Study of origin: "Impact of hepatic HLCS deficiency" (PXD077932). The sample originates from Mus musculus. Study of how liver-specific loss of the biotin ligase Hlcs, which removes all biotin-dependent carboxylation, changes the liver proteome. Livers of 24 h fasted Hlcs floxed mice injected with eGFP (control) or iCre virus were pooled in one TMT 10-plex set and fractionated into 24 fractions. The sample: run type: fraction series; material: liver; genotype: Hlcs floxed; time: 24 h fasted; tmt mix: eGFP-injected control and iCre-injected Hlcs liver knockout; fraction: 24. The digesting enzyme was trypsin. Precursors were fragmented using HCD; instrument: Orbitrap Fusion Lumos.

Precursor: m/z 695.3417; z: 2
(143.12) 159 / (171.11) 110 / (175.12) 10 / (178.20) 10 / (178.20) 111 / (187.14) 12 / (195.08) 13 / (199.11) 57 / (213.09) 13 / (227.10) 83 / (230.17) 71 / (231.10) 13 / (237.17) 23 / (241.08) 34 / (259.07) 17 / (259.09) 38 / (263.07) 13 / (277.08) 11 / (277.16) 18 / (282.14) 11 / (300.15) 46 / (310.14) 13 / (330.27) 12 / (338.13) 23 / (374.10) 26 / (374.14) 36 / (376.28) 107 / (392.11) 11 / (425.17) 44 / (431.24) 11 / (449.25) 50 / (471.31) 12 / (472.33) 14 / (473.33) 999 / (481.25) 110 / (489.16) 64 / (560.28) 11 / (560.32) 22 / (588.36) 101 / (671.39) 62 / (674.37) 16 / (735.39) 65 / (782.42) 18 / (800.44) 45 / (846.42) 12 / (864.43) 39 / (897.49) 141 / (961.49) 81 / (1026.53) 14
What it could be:
- GLEEPEM[+15.9949]DPK[+229.1629] - 99%
Formula: C56[13C]4H97N12[15N]O22S
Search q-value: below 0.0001
Organism: Mus musculus
What each peak is:
ion	m/z
a2	143.12
b2	171.11
internal EP-CO	199.11
internal DP	213.09
internal EP	227.10
cleaved tag	230.17
internal EE-CO	231.10
internal EE-H2O	241.08
internal EM[+15.9949]-H2O	259.07
internal EE	259.09
internal M[+15.9949]D	263.07
internal EM[+15.9949]	277.08
b3-H2O	282.14
b3	300.15
internal EM[+15.9949]D-H2O	374.10
internal PEM[+15.9949]	374.14
y1	376.28
internal EM[+15.9949]D	392.11
y6-CH4SO 2+	449.25
y2	473.33
y6 2+	481.25
internal PEM[+15.9949]D	489.16
y3	588.36
y4-CH4SO	671.39
y4	735.39
y5-CH4SO	800.44
y5-H2O	846.42
y5	864.43
y6-CH4SO	897.49
y6	961.49
y7-CH4SO	1026.53